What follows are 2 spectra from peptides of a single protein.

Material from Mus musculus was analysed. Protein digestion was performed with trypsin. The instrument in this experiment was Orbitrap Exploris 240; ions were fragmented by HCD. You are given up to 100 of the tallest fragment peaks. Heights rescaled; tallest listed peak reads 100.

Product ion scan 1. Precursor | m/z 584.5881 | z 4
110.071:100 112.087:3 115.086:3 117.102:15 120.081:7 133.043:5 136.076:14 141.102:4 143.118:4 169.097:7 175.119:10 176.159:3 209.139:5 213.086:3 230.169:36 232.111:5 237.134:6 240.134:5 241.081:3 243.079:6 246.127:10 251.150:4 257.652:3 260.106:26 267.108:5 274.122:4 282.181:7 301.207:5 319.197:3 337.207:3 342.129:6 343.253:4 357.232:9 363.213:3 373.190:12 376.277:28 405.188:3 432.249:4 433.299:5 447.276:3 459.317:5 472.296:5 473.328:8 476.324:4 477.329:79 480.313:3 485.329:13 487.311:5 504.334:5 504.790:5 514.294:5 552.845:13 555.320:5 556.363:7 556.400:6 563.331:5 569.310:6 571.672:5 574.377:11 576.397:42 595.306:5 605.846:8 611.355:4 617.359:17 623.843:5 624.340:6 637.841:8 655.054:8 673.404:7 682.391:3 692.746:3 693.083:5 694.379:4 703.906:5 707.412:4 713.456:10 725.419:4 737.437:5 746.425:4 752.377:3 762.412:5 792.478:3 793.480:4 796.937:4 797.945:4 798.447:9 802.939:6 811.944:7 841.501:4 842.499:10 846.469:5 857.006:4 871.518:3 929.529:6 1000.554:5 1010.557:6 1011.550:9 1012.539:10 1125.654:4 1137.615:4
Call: VC(cam)LLHEK(tmt)TPVSEHVTK(tmt)
Probability correct: 0.99
What each peak is: [(376.277, "y1"), (477.329, "y2"), (576.397, "y3"), (713.456, "y4"), (357.232, "y4²⁺"), (842.499, "y5"), (929.529, "y6"), (1125.654, "y8"), (563.331, "y8²⁺"), (792.478, "y10²⁺"), (857.006, "y11²⁺"), (571.672, "y11³⁺"), (617.359, "y12³⁺"), (655.054, "y13³⁺"), (692.746, "y14³⁺"), (260.106, "b2"), (373.190, "b3"), (752.377, "b6"), (555.320, "b7²⁺"), (605.846, "b8²⁺"), (703.906, "b10²⁺"), (811.944, "b12²⁺"), (459.317, "y2-H2O"), (802.939, "b12-H2O²⁺"), (232.111, "a2"), (209.139, "int(HV-CO)"), (237.134, "int(HV)"), (246.127, "int(C(cam)L-CO)"), (251.150, "int(LH)"), (267.108, "int(HE)"), (274.122, "int(C(cam)L)"), (487.311, "int(EK(tmt))"), (725.419, "int(HEK(tmt)T)"), (110.071, "H immonium"), (133.043, "C(cam) immonium"), (230.169, "cleaved tag"), (693.083, "y14³⁺+i")]

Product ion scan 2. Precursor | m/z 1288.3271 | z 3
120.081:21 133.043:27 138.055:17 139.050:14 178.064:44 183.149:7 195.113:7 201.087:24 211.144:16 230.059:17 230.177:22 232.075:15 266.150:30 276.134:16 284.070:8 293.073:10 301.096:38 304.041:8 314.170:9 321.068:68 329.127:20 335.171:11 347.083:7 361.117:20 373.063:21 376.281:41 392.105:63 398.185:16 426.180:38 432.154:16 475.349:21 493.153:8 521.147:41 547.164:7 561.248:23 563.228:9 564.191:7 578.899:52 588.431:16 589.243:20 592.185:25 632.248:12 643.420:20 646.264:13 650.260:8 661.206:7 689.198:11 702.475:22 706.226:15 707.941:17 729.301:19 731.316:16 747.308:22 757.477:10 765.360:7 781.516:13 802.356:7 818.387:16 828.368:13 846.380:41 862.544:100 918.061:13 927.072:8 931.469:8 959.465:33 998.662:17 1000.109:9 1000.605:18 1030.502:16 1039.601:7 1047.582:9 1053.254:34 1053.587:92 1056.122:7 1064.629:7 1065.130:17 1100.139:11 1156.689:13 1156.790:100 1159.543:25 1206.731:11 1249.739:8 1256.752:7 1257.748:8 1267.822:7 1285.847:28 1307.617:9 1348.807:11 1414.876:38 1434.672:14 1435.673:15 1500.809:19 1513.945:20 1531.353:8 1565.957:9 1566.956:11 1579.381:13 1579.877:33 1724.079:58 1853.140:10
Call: C(cam)C(cam)AEANPPAC(cam)YGTVLAEFQPLVEEPK(tmt)NLVK(tmt)
Probability correct: 0.99
What each peak is: [(376.281, "y1"), (475.349, "y2"), (588.431, "y3"), (702.475, "y4"), (1156.790, "y6"), (578.899, "y6²⁺"), (643.420, "y7²⁺"), (1414.876, "y8"), (707.941, "y8²⁺"), (1513.945, "y9"), (757.477, "y9²⁺"), (1724.079, "y11"), (862.544, "y11²⁺"), (1000.109, "y13²⁺"), (1064.629, "y14²⁺"), (1100.139, "y15²⁺"), (1156.689, "y16²⁺"), (1256.752, "y18²⁺"), (1579.381, "y24²⁺"), (321.068, "b2"), (392.105, "b3"), (521.147, "b4"), (592.185, "b5"), (706.226, "b6"), (1267.822, "y7-H2O"), (918.061, "y12-NH3²⁺"), (1056.122, "y14-NH3²⁺"), (133.043, "a1"), (293.073, "a2"), (493.153, "a4"), (564.191, "a5"), (183.149, "int(PL-CO)"), (195.113, "int(PP)"), (201.087, "int(AE)"), (211.144, "int(PL)"), (232.075, "int(C(cam)A)"), (266.150, "int(PPA)"), (276.134, "int(FQ)"), (314.170, "int(LAE)"), (329.127, "int(PAC(cam))"), (361.117, "int(C(cam)AE)"), (426.180, "int(PPAC(cam))"), (432.154, "int(C(cam)AEA)"), (589.243, "int(PPAC(cam)Y)"), (650.260, "int(PAC(cam)YGT)"), (781.516, "int(PK(tmt)NLV)"), (120.081, "F immonium"), (1000.605, "y13²⁺+i"), (1579.877, "y24²⁺+i")]

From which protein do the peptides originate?
Albumin (Alb, P07724).

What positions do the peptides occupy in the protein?
CCAEANPPACYGTVLAEFQPLVEEPKNLVK (384-413), VCLLHEKTPVSEHVTK (484-499).

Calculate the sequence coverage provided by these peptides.
46 of 608 residues (8%).